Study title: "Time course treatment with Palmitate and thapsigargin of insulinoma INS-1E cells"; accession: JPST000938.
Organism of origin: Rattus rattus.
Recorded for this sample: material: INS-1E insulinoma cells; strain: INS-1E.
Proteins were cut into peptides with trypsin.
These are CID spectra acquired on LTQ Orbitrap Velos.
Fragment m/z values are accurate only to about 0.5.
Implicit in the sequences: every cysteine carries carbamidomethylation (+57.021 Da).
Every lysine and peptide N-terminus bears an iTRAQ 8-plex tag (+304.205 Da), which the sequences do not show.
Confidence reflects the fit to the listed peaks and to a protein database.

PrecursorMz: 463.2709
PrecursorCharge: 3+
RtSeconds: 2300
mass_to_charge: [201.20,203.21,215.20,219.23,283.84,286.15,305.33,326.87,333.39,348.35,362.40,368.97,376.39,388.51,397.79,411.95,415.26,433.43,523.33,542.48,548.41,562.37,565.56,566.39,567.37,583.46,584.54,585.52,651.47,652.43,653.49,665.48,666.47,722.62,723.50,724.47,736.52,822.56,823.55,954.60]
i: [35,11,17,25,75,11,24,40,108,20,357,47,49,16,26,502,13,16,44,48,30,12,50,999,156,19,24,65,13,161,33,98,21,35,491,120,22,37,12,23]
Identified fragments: y2+ +DK at 566.39, y2++ at 283.84, y3+ +V at 665.48, y3++ at 333.39, y4+ +A at 736.52, y4++ at 368.97, b1+ +A at 376.39, b2+ +F at 523.33, b3+ +E at 652.43, b4+ +A at 723.50, b4++ at 362.40, b5+ +V at 822.56, b5++ at 411.95, y2-H2O+ at 548.41, a1+ at 348.35, y2+ isotope at 567.37, b3+ isotope at 653.49, y3+ isotope at 666.47, b4+ isotope at 724.47, b5+ isotope at 823.55
Candidate: AFEAVDK, near certain, 99%
Mods: only the fixed ones; Elemental formula: C49[13C]14H102N14[15N]2O18; Theoretical neutral mass: 1386.7968 Da; Intensity explained: 87%; Cleavages seen: 5 of 6; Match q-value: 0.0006; Protein match: DnaJ homolog subfamily C member 8 (Dnajc8, Q642C0); Observed mass: 1386.791 Da; Order not shown by the fragments: D6-K7